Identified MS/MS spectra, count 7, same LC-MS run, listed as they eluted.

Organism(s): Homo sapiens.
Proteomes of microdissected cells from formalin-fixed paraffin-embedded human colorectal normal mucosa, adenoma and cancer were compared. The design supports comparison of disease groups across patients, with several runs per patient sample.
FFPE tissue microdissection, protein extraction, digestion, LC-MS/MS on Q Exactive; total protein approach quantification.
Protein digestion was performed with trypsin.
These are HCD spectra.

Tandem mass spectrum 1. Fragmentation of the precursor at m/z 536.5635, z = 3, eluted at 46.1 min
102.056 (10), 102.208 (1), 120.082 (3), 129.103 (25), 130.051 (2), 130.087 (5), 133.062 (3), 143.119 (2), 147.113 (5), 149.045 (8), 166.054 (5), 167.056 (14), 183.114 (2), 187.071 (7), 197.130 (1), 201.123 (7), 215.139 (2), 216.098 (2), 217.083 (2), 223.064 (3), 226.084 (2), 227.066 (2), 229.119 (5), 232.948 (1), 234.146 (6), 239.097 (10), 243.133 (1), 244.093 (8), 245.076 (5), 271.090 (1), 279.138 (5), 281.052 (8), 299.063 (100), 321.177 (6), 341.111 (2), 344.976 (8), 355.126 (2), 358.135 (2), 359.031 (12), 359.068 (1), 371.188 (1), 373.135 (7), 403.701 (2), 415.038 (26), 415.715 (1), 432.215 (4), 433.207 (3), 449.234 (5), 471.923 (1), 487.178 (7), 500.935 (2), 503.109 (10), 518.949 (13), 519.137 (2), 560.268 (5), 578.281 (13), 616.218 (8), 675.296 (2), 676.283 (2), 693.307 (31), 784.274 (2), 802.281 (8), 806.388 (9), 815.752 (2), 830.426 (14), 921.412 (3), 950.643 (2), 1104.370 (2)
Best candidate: NENEEADLDEQSSK
Reliability: secure
Modified residues: none | Matched intensity: 38% | Bond coverage: 12 of 13
Ions assigned:
102.056 immonium E
129.103 y1-H2O
130.087 y1-NH3
147.113 y1
216.098 a2
226.084 b2-H2O
227.066 b2-NH3
234.146 y2
244.093 b2
321.177 y3
341.111 b3-NH3
355.126 internal-ENE-H2O
358.135 b3
373.135 internal-ENE
403.701 y7^2+
432.215 y4-NH3
449.234 y4
487.178 b4
560.268 y5-H2O
578.281 y5
616.218 b5
675.296 y6-H2O
676.283 y6-NH3
693.307 y6
784.274 b7-H2O
802.281 b7
806.388 y7
921.412 y8

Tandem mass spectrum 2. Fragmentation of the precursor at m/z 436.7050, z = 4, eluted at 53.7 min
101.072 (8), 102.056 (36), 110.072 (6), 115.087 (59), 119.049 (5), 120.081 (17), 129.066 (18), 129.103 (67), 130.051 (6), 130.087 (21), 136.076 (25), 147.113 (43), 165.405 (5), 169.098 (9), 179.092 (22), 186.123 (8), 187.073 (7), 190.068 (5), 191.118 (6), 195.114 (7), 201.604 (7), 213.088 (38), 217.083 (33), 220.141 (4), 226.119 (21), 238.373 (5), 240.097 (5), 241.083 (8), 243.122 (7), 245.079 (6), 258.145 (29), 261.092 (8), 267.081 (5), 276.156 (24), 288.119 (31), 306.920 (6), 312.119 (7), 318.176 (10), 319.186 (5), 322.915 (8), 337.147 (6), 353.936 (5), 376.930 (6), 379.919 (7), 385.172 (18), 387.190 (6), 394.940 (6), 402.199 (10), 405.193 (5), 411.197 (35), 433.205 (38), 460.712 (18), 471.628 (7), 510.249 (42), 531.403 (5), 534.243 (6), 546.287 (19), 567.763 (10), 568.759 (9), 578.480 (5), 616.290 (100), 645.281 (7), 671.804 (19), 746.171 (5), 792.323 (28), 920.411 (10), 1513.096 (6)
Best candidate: TDAPQPDVKEEEEEK
Reliability: secure
Modified residues: none | Matched intensity: 62% | Bond coverage: 12 of 14
Ions assigned:
101.072 immonium Q
102.056 immonium E
129.103 y1-H2O
130.087 y1-NH3
147.113 y1
169.098 internal-AP
187.073 internal-DA
213.088 internal-PD
217.083 b2
226.119 internal-PQ
258.145 y2-H2O
276.156 y2
288.119 b3
385.172 b4
387.190 y3-H2O
405.193 y3
411.197 y10^3+
460.712 y7^2+
510.249 y8^2+
534.243 y4
567.763 y9^2+
616.290 y10^2+
645.281 y5-H2O
671.804 y11-NH3^2+
792.323 y6
920.411 y7

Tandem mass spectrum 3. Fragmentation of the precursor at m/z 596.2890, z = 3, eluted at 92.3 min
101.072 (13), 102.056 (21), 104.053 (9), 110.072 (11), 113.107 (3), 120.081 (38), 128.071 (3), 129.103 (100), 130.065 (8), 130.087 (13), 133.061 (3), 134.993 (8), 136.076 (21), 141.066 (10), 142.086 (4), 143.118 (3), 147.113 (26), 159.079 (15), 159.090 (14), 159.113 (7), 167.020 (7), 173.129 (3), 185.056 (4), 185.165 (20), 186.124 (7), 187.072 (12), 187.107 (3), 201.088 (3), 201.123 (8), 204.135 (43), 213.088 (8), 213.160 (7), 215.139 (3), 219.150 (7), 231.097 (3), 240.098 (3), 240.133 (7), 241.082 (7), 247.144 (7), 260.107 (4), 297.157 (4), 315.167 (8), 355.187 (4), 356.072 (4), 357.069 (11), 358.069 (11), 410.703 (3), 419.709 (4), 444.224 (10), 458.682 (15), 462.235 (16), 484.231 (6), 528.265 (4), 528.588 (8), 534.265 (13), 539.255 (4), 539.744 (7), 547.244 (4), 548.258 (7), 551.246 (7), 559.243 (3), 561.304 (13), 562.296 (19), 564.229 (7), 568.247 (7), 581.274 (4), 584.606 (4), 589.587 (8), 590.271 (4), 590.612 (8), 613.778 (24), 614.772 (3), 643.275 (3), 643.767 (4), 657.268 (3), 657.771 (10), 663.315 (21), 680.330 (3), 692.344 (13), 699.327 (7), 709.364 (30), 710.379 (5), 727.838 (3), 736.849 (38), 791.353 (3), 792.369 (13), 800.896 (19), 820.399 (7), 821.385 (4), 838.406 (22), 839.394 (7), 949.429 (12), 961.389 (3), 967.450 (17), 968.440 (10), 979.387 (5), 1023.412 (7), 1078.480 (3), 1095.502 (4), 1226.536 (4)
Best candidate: GEKFVMQEEFSRDGK
Reliability: secure
Modified residues: none | Matched intensity: 65% | Bond coverage: 11 of 14
Ions assigned:
101.072 immonium Q
102.056 immonium E
104.053 immonium M
120.081 immonium F
129.103 y1-H2O
130.087 y1-NH3
147.113 y1
159.079 a2
186.124 y2-H2O
187.072 b2
187.107 y2-NH3
204.135 y2
219.150 internal-FV-CO
247.144 internal-FV
260.107 internal-MQ
297.157 b3-H2O
315.167 b3
355.187 y6^2+
410.703 b7^2+
419.709 y7^2+
444.224 b4-H2O
462.235 b4
484.231 y8^2+
534.265 y13^3+
539.255 y9-H2O^2+
539.744 b9^2+
548.258 y9^2+
561.304 b5
562.296 y5
590.612 precursor-NH3^3+
613.778 y10^2+
663.315 y11^2+
692.344 b6
709.364 y6
727.838 y12-H2O^2+
736.849 y12^2+
792.369 b13^2+
800.896 y13^2+
820.399 b7
821.385 y7-NH3
838.406 y7
967.450 y8
1078.480 b9
1095.502 y9
1226.536 y10

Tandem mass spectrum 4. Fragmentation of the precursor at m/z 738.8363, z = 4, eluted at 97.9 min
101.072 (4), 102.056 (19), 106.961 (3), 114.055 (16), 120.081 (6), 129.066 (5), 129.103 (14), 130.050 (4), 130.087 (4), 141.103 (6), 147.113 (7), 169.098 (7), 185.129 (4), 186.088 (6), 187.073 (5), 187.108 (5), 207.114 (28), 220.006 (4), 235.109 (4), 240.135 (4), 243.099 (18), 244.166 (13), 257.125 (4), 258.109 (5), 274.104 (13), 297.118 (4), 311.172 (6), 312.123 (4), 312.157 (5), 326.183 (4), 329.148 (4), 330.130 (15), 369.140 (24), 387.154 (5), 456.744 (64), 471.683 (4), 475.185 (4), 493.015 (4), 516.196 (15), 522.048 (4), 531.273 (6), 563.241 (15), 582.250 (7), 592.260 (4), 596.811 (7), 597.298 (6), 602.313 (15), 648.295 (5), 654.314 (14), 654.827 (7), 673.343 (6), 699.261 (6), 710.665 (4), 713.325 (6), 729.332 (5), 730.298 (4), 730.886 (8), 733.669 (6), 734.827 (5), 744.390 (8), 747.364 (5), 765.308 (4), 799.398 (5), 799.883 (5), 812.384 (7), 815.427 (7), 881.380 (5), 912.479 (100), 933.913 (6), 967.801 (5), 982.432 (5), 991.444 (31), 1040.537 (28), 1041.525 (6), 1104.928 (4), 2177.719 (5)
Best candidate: [+42.0106]-AESGESGGPPGSQDSAAGAEGAGAPAAAASAEPK
Reliability: probable
Modified residues: acetylation on the N-terminus | Matched intensity: 63% | Bond coverage: 14 of 33
Ions assigned:
101.072 immonium Q
102.056 immonium E
114.055 b1
129.066 internal-AG
129.103 y1-H2O
130.087 y1-NH3
141.103 internal-AP-CO
147.113 y1
169.098 internal-AP
186.088 internal-GAG
187.073 internal-GE
187.108 y3^2+
240.135 internal-APA
243.099 b2
244.166 y2
257.125 internal-GAGA
258.109 internal-GAE
274.104 internal-ESG
311.172 internal-APAA
312.123 b3-H2O
329.148 internal-AGAE
330.130 b3
369.140 b4-H2O
387.154 b4
456.744 y10^2+
516.196 b5
531.273 y5
582.250 internal-PPGSQD
602.313 y6
699.261 b8-H2O
744.390 y8
815.427 y9
912.479 y10
1040.537 y12

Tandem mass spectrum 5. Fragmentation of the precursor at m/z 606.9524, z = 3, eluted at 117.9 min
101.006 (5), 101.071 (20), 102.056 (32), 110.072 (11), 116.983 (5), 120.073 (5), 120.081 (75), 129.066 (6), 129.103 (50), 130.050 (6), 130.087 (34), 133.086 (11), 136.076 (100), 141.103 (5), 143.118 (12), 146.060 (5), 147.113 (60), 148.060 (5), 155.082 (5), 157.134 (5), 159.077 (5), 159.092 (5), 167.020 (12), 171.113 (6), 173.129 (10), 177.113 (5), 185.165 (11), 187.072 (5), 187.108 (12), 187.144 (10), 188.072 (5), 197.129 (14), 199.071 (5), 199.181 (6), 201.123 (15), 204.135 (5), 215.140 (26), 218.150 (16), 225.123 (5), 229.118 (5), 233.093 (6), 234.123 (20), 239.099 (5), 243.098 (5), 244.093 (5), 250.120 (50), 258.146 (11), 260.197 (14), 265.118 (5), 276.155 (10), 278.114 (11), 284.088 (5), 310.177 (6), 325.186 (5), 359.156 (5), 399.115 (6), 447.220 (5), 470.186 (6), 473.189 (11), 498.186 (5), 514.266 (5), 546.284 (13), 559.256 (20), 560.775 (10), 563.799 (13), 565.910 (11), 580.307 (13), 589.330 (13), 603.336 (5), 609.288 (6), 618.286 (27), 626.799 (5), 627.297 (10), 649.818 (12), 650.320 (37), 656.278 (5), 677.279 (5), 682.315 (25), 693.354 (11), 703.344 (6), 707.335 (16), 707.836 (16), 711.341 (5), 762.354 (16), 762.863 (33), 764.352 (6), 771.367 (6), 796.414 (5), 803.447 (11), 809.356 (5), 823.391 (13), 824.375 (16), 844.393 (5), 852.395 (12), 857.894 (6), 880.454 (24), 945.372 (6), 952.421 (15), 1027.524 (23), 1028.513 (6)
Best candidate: NYQN[+0.9840]GDVFGDEYRIK
Reliability: secure
Modified residues: deamidation on N4 | Matched intensity: 44% | Bond coverage: 8 of 14
Ions assigned:
101.071 immonium Q
102.056 immonium E
120.081 immonium F
129.103 y1-H2O
130.087 y1-NH3
136.076 immonium Y
147.113 y1
250.120 a2
260.197 y2
278.114 b2
514.266 y8^2+
563.799 y9^2+
649.818 y11^2+
707.335 y12^2+
707.836 y12^2+ iso1
762.354 y13-H2O^2+
771.367 y13^2+
844.393 y14-NH3^2+
880.454 y7
1027.524 y8

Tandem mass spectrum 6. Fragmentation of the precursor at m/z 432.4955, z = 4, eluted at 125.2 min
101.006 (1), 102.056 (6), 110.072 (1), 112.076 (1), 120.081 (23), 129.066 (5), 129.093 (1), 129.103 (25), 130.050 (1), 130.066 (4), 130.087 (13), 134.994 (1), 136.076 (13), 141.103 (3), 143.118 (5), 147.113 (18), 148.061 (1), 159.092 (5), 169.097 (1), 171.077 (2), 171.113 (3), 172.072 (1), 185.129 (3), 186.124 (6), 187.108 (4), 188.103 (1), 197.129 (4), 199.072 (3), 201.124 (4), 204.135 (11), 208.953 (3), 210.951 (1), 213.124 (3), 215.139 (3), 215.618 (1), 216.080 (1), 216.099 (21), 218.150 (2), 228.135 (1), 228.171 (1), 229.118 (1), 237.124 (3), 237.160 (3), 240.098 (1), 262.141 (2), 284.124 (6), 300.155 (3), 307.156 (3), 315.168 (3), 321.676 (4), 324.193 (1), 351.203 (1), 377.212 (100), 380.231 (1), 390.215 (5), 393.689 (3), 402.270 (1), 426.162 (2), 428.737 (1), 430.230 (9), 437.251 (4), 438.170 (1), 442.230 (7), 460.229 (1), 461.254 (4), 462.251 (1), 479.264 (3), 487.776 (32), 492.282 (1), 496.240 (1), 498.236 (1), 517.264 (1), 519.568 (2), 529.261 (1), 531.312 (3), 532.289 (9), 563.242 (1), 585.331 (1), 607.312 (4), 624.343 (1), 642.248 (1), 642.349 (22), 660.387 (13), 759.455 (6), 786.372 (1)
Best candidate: [+42.0106]-VLSPADKTNVKAAWGK
Reliability: secure
Modified residues: acetylation on the N-terminus | Matched intensity: 64% | Bond coverage: 9 of 15
Ions assigned:
129.103 y1-H2O
130.087 y1-NH3
141.103 internal-PA-CO
147.113 y1
159.092 immonium W
169.097 internal-PA
186.124 y2-H2O
187.108 y2-NH3
188.103 internal-TN-CO
201.124 internal-LS
204.135 y2
216.099 internal-TN
228.171 internal-VK
237.160 b2-H2O
284.124 internal-PAD
315.168 internal-ADK
324.193 b3-H2O
377.212 b7^2+
380.231 y7^2+
390.215 y3
428.737 y8-NH3^2+
437.251 y8^2+
461.254 y4
479.264 y9-NH3^2+
487.776 y9^2+
492.282 b5-H2O
532.289 y5
607.312 b6-H2O
660.387 y6
759.455 y7

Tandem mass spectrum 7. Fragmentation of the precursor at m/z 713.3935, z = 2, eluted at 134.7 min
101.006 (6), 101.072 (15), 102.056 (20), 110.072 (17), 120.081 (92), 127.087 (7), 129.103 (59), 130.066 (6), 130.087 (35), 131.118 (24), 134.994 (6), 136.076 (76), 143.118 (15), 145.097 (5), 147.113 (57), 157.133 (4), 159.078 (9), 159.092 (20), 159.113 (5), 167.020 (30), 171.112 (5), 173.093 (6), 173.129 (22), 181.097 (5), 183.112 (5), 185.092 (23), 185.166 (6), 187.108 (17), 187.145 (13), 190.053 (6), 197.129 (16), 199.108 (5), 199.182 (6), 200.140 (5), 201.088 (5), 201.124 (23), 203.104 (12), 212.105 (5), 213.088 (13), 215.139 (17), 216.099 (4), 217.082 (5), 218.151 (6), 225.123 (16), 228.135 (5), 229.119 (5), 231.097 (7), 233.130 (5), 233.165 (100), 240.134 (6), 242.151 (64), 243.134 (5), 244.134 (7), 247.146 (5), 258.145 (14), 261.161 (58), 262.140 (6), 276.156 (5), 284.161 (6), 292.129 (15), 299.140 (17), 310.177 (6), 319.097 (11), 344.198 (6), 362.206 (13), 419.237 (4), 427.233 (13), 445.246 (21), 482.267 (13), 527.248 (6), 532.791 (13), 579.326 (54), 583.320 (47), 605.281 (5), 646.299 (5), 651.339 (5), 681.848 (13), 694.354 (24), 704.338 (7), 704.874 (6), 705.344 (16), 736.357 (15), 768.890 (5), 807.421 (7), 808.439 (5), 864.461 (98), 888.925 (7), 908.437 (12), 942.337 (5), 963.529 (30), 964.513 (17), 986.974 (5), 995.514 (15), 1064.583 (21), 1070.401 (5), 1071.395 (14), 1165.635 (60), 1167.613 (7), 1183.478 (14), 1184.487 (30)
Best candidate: FITTVGIDFREK
Reliability: secure
Modified residues: none | Matched intensity: 57% | Bond coverage: 8 of 11
Ions assigned:
102.056 immonium E
120.081 immonium F
129.103 y1-H2O
130.087 y1-NH3
143.118 internal-GI-CO
147.113 y1
171.112 internal-GI
173.129 internal-TV-CO
183.112 internal-TV-H2O
185.092 internal-TT-H2O
187.145 internal-IT-CO
197.129 internal-IT-H2O
201.124 internal-TV
203.104 internal-TT
215.139 internal-IT
229.119 internal-ID
233.165 a2
258.145 y2-H2O
261.161 b2
276.156 y2
344.198 b3-H2O
362.206 b3
445.246 b4-H2O
482.267 y8^2+
532.791 y9^2+
579.326 y4
583.320 y10^2+
694.354 y5
704.874 precursor-NH3^2+
864.461 y7
963.529 y8
1064.583 y9
1165.635 y10